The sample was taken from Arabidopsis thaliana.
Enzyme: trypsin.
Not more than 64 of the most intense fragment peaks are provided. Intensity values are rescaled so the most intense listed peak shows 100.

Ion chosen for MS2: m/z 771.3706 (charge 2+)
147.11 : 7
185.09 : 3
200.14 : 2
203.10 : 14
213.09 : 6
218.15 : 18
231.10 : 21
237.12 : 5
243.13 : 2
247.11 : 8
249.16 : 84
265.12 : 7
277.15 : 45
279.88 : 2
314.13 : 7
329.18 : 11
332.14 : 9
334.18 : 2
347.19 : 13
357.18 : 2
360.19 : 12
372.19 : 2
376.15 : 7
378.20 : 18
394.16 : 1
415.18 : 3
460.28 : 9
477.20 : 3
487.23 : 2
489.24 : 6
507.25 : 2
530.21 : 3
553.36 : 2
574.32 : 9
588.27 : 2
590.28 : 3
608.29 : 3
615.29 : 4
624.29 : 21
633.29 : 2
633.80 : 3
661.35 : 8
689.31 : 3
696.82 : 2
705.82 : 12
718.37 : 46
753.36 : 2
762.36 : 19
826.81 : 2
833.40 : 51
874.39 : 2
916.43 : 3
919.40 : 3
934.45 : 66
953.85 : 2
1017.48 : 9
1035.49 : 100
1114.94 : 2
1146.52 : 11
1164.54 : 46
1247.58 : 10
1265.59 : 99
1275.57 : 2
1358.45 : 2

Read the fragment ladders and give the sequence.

The precursor m/z of 771.3706 at charge 2+ translates to a neutral mass of 1540.727 Da.

Take water plus a proton (19.018) as the start and read the y series from the C-terminus:
y1 147.11: +128.09 = K
y2 218.15: +71.04 = A
y3 347.19: +129.04 = E
y4 460.28: +113.09 = L/I
y5 574.32: +114.04 = N
y6 661.35: +87.03 = S
y7 718.37: +57.02 = G
y8 833.40: +115.03 = D
y9 934.45: +101.05 = T
y10 1035.49: +101.04 = T
y11 1164.54: +129.05 = E
y12 1265.59: +101.05 = T
Remaining mass between the last y ion and MH+: 276.14 = a gap (could be L/I + Y, in either order)

b ions in order from the N-terminus, measured from a proton (1.007):
b2 277.15: +276.14 = a gap (could be L/I + Y, in either order)
b3 378.20: +101.05 = T
b5 608.29: +230.09 = a gap (could be E + T, or M + V, in either order)

These singly charged ions give only part of the sequence: <gap 276.14>TETTDGSNLEAK. L is written for L/I.

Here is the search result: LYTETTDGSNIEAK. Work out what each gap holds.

The gap of 276.14 is LY, calculated 276.147.
Peptide mass: 1540.726 Da (calculated).

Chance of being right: 99%
Ion assignments: 147.11 = y1, 185.09 = internal TT-H2O, 200.14 = y2-H2O, 203.10 = internal TT, 213.09 = internal TE-H2O, 218.15 = y2, 231.10 = internal TE, 237.12 = internal YT-CO, 243.13 = internal IE, 247.11 = internal YT-H2O, 249.16 = a2, 265.12 = internal YT, 277.15 = b2, 314.13 = internal TET-H2O, 329.18 = y3-H2O, 332.14 = internal TET, 347.19 = y3, 357.18 = internal NIE, 360.19 = b3-H2O, 372.19 = internal GSNI, 376.15 = internal YTE-H2O, 378.20 = b3, 394.16 = internal YTE, 460.28 = y4, 489.24 = b4-H2O, 574.32 = y5, 590.28 = b5-H2O, 608.29 = b5, 624.29 = y12-H2O^2, 661.35 = y6, 705.82 = y13-H2O^2, 718.37 = y7, 762.36 = precursor-H2O^2, 833.40 = y8, 916.43 = y9-H2O, 934.45 = y9, 1017.48 = y10-H2O, 1035.49 = y10, 1146.52 = y11-H2O, 1164.54 = y11, 1247.58 = y12-H2O, 1265.59 = y12